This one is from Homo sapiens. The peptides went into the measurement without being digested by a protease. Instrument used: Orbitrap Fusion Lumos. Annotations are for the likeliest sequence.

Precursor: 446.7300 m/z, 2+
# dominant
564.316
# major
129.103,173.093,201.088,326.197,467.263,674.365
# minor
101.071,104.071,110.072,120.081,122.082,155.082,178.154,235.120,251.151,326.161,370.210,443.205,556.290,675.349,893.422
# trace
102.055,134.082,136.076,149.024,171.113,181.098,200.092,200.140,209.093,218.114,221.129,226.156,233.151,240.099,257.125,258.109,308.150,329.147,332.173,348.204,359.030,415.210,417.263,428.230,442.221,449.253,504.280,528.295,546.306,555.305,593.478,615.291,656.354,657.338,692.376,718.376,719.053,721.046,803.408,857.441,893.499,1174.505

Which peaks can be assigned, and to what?
imm Q (101.071), y1-H2O (102.055), imm H (110.072), a2 (173.093), b2 (201.088), y2 (233.151), PH internal (235.120), EQ-H2O internal (240.099), HL internal (251.151), EQ internal (258.109), b3 (329.147), PPH internal (332.173), PHL internal (348.204), y3 (370.210), y4-H2O (449.253), y4 (467.263), y5-H2O (546.306), y5 (564.316), y6-H2O (674.365), y6-NH3 (675.349), y6 (692.376), y7-H2O (803.408)

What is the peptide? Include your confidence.
AEQPPHLT [0.99]

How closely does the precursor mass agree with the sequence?
The mass error is +0.5 ppm, as the calculated m/z is 446.7298.

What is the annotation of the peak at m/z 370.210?
m/z 370.210, ion y3, the last 3 residues (HLT), charge 1+.